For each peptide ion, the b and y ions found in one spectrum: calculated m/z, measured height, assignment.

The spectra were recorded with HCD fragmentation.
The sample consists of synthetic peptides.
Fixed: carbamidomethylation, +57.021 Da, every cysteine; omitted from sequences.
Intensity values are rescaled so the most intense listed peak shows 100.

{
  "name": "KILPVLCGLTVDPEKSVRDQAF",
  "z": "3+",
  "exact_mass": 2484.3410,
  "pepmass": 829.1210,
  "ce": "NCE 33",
  "moz": [166.086, 237.123, 242.186, 355.270, 365.182, 475.756, 540.278, 548.333, 551.392, 588.804, 636.310, 646.318, 664.476, 695.852, 735.378, 746.376, 768.429, 802.918, 822.410, 824.506, 831.428, 881.528, 911.444, 950.505, 967.986, 994.612, 1017.520, 1066.046, 1079.548, 1095.659, 1122.588, 1176.601, 1291.628, 1309.755, 1390.696, 1491.744],
  "y": [17, 3, 18, 59, 1, 10, 3, 2, 8, 70, 13, 13, 7, 3, 9, 5, 2, 3, 45, 3, 17, 9, 26, 26, 34, 7, 12, 60, 9, 5, 19, 100, 21, 8, 7, 6],
  "label": ["y1+", "y2+", "b2+", "b3+", "y3+", "y8++", "y9++", "b10++", "b5+", "y10++", "y5+", "y11++", "b6+", "y12++", "y6+", "y13++", "b14++", "y14++", "y7+", "b7+", "y15++", "b8+", "y16++", "y8+", "y17++", "b9+", "y18++", "y19++", "y9+", "b10+", "y20++", "y10+", "y11+", "b12+", "y12+", "y13+"]
}

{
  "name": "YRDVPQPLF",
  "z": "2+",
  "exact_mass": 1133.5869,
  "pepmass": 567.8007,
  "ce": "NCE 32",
  "moz": [166.086, 267.637, 279.170, 316.164, 320.172, 376.223, 380.193, 428.719, 435.199, 485.261, 486.269, 534.267, 601.334, 631.320, 759.378, 856.431, 969.515],
  "y": [6, 1, 5, 9, 1, 17, 18, 11, 5, 1, 1, 21, 1, 4, 100, 1, 5],
  "label": ["y1+", "b4++", "y2+", "b5++", "b2+", "y3+", "b6++", "b7++", "b3+", "b8++", "y8++", "b4+", "y5+", "b5+", "b6+", "b7+", "b8+"]
}

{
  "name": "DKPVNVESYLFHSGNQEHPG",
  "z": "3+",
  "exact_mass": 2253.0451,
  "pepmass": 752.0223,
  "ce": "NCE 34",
  "moz": [173.092, 244.129, 284.130, 310.151, 341.182, 440.250, 481.707, 554.293, 736.831, 738.317, 801.353, 825.349, 850.887, 907.908, 962.407, 1005.969, 1032.500, 1109.476, 1145.584],
  "y": [100, 25, 5, 18, 6, 7, 10, 9, 6, 11, 7, 36, 8, 16, 21, 8, 7, 17, 6],
  "label": ["y2+", "b2+", "y5++", "y3+", "b3+", "b4+", "y9++", "b5+", "y13++", "y7+", "y14++", "y8+", "y15++", "y16++", "y9+", "y18++", "b9+", "y10+", "b10+"]
}

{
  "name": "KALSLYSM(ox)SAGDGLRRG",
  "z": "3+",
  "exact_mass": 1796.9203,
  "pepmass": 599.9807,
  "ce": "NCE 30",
  "moz": [200.139, 232.140, 279.677, 313.223, 337.191, 400.255, 401.220, 444.736, 513.340, 558.347, 561.770, 643.301, 673.374, 676.403, 699.843, 743.359, 799.901, 835.420, 997.502],
  "y": [24, 3, 61, 18, 3, 7, 6, 4, 8, 44, 18, 33, 3, 5, 25, 85, 89, 100, 3],
  "label": ["b2+", "y2+", "y5++", "b3+", "y6++", "b4+", "y8++", "y9++", "b5+", "y5+", "y11++", "y12++", "y6+", "b6+", "y13++", "y14++", "y15++", "y16++", "b9+"]
}

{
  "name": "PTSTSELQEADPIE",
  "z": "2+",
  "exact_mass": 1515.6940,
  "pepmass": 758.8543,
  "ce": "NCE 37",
  "moz": [148.060, 199.108, 261.145, 286.140, 358.197, 387.187, 473.224, 603.262, 716.346, 844.405, 1159.511],
  "y": [43, 39, 38, 10, 100, 12, 9, 39, 40, 28, 13],
  "label": ["y1+", "b2+", "y2+", "b3+", "y3+", "b4+", "y4+", "b6+", "b7+", "b8+", "b11+"]
}

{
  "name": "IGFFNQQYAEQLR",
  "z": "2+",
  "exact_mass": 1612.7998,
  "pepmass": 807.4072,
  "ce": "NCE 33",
  "moz": [171.113, 175.119, 288.203, 318.181, 416.262, 465.250, 545.304, 575.286, 579.293, 616.341, 648.820, 707.351, 779.405, 835.410, 907.463, 1035.522, 1149.565, 1296.633, 1443.702, 1500.723],
  "y": [13, 25, 14, 41, 31, 3, 34, 2, 10, 64, 3, 5, 100, 1, 83, 54, 85, 36, 4, 11],
  "label": ["b2+", "y1+", "y2+", "b3+", "y3+", "b4+", "y4+", "y9++", "b5+", "y5+", "y10++", "b6+", "y6+", "b7+", "y7+", "y8+", "y9+", "y10+", "y11+", "y12+"]
}